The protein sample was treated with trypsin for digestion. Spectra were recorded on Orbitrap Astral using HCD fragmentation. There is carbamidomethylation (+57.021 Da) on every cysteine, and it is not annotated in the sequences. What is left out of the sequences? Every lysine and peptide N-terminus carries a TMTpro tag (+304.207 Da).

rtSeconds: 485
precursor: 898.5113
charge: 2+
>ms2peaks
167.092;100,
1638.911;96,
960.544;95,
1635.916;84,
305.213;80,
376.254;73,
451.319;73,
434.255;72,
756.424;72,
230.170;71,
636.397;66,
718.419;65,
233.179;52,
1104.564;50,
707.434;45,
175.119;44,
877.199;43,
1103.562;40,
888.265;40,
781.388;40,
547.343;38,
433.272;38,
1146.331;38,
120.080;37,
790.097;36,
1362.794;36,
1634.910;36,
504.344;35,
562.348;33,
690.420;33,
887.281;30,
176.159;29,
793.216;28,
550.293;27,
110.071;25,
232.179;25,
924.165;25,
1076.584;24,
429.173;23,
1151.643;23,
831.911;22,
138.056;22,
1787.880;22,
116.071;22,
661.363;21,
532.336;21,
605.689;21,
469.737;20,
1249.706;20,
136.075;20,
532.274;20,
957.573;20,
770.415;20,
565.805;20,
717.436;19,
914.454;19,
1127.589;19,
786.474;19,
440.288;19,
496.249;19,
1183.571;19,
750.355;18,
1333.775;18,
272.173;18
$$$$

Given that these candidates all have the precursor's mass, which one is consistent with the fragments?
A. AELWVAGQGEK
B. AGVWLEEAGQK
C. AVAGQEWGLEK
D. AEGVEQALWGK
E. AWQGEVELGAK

Option B.

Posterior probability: 0.99
Interpreted peaks: 960.544 b(6) | 305.213 cleaved tag | 376.254 b(1) | 451.319 y(1) | 636.397 y(3) | 718.419 b(4) | 707.434 y(4) | 433.272 b(2) | 504.344 a(3) | 562.348 y(2)-NH3 | 690.420 a(4) | 532.336 b(3)